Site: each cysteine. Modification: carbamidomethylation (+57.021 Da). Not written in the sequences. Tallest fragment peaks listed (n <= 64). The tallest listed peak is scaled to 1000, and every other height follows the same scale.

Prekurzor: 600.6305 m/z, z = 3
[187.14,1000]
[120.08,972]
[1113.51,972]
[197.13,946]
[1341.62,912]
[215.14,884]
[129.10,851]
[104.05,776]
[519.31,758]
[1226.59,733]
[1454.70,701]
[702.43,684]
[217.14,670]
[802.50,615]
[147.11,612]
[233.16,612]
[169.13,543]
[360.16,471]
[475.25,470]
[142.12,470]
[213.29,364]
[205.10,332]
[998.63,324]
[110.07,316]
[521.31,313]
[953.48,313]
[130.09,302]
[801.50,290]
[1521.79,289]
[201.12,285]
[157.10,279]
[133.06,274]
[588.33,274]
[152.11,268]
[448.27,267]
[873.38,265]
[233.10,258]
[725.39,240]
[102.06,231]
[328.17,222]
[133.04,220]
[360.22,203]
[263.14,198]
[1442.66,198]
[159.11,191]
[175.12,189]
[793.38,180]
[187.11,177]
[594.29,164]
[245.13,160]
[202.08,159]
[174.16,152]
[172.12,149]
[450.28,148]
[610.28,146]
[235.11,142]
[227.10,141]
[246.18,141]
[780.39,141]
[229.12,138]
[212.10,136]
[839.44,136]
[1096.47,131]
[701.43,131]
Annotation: 104.05: Imm-M | 110.07: Imm-H | 129.10: y1-H2O | 130.09: y1-NH3 | 133.04: Imm-C(cam) | 147.11: y1 | 187.14: a2 | 197.13: b2-H2O | 201.12: internal-LD-CO | 205.10: internal-TM-CO | 215.14: b2 | 217.14: internal-ML-CO | 229.12: internal-LD | 233.10: internal-TM | 245.13: internal-ML | 246.18: y2 | 328.17: b3-H2O | 360.16: internal-MLD | 360.22: y3 | 475.25: y4 | 588.33: y5 | 725.39: y6 | 793.38: y13++ | 839.44: y7 | 953.48: y8 | 1113.51: y9 | 1226.59: y10 | 1341.62: y11 | 1454.70: y12
Rank 1: LTMLDLCNNHIDNVK (prob. 99%)
Chemical formula: C75H126N22O25S2
Theoretical neutral mass: 1798.8706 Da
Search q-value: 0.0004
Order not fixed by the main ion series: L1-T2

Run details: This sample is of Xenopus laevis origin. The protease used was trypsin. MS instrument: Q Exactive HF-X. Processing: isotope clusters collapsed and converted to charge 1; other peaks left as measured.